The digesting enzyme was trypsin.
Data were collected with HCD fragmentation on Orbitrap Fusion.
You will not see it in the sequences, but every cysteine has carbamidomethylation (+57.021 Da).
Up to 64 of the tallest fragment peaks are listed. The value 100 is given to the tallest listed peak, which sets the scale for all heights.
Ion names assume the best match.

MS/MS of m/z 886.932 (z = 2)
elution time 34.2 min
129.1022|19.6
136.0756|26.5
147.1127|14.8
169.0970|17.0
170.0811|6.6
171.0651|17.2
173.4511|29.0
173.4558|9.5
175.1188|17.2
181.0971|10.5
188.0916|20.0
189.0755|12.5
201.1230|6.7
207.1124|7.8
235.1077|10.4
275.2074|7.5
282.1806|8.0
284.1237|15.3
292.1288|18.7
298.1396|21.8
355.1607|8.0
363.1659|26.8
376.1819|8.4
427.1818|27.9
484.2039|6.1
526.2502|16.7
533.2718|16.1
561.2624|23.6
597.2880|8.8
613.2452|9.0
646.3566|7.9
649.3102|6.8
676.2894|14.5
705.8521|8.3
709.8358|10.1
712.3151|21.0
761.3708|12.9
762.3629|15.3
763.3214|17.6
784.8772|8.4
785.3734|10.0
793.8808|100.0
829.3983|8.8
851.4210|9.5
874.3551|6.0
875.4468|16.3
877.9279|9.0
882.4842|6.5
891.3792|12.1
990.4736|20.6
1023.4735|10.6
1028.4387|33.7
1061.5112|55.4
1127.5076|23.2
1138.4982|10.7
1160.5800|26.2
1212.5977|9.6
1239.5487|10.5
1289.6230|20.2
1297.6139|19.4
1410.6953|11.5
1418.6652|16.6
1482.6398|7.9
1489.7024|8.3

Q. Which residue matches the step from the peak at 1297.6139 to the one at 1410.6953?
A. For a gap of 113.0814, the match is leucine or isoleucine (L/I), with residue mass 113.0841.

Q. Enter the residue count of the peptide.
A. Residue count: 17.

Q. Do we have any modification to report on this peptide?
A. No, there is none to report.

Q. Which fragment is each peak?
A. y1 = 147.1127; y4 = 376.1819; y6 = 561.2624; y9 = 891.3792; y10 = 1028.4387; y13 = 1297.6139; y13(2+) = 649.3102; y14 = 1410.6953; y14(2+) = 705.8521; y16(2+) = 851.4210; b2 = 235.1077; b3 = 363.1659; b5 = 533.2718; b8 = 882.4842; b11 = 1212.5977; y1-18 = 129.1022; y9-17 = 874.3551; y15-17(2+) = 761.3708; a2 = 207.1124; precursor-18(2+) = 877.9279; imm Y = 136.0756

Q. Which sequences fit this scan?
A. AYQIGVLHESNGQGGDK
Confidence in the match: probable, 85%
Lower-ranked matches: AYQIGLVHESNGQGGDK [unlikely, 15%]
Looks chimeric with: DAPAEEVADINEDEKK (2+), giving y2 = 275.2074; b3 = 284.1237; b4 = 355.1607; b5 = 484.2039; b6 = 613.2452; b7 = 712.3151; y6 = 762.3629; y7 = 875.4468; y8 = 990.4736; y9 = 1061.5112; y10 = 1160.5800; y11 = 1289.6230; y12 = 1418.6652; y13 = 1489.7024